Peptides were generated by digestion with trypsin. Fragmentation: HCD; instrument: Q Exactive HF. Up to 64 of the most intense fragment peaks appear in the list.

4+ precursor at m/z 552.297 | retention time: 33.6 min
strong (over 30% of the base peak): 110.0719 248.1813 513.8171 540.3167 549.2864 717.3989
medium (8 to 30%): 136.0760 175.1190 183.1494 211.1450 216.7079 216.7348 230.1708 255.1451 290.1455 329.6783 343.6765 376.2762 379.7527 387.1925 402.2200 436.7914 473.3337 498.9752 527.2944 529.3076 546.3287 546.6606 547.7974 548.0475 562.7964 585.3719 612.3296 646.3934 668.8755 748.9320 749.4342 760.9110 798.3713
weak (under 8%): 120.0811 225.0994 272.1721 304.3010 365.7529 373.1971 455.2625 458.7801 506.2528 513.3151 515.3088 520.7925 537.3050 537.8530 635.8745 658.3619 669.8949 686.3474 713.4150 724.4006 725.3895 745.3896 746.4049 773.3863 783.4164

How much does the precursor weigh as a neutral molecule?
Mass (neutral) 2205.159 Da, computed as (m/z − 1.00728) × 4.

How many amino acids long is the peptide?
Residue count: 18.

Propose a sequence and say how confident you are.
[+229.1629]-GDFHSPIVLGRPPNAEDR
Reliability: 0.99
Runners-up: none

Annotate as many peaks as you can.
110.0719: imm(H)
120.0811: imm(F)
175.1190: y(1)
230.1708: intact tag
290.1455: y(2)
343.6765: b(4) 2+
387.1925: b(5) 2+
402.2200: b(2)
506.2528: y(9) 2+
547.7974: precursor-H2O 4+
548.0475: precursor-H2O 4+ isotope
549.2864: b(3)
562.7964: y(10) 2+
612.3296: y(11) 2+
668.8755: y(12) 2+
686.3474: b(4)
717.3989: y(13) 2+
745.3896: a(5)
760.9110: y(14) 2+
773.3863: b(5)
798.3713: y(7)

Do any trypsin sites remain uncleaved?
Count: 0.

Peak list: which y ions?
y1, y2, y7, y9, y10, y11, y12, y13 and y14.

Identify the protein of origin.
Myocyte-specific enhancer factor 2A (Mef2a, Q2MJT0), residues 463 to 480; it is shared, with other genes numbering 1.